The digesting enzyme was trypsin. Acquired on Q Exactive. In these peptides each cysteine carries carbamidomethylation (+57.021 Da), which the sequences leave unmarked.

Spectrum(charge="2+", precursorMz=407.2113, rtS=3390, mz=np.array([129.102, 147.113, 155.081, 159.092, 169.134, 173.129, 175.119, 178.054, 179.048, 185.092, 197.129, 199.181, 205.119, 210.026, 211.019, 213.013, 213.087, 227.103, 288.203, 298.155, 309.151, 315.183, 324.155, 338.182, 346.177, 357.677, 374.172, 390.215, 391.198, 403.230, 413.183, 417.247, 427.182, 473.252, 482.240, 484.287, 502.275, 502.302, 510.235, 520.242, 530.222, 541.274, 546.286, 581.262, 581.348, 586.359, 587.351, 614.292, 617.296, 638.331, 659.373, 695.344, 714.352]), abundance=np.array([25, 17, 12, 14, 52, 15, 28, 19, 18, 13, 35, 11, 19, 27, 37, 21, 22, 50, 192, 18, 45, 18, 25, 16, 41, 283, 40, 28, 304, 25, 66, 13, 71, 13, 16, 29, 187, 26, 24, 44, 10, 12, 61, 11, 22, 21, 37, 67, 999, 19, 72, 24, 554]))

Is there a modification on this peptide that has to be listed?
The answer is no.

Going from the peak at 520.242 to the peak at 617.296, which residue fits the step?
A residue mass of 97.053, that of proline (P), matches the observed gap of 97.054.

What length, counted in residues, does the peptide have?
7 residues in total.

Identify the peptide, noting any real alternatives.
1. VPPESER, 0.90

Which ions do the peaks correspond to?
{"y5": 617.296, "y6": 714.352, "y3": 391.198, "y6 2+": 357.677, "a2": 169.134, "int. PE": 227.103, "y5 2+": 309.151, "y4": 520.242, "y3-NH3": 374.172, "b2": 197.129, "y1": 175.119}

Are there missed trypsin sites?
No, none.

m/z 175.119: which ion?
That peak, m/z 175.119, is y1: the last residue (R), charge 1+.

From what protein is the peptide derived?
Coiled-coil domain-containing protein 190 (CCDC190, Q86UF4), residues 263 to 269.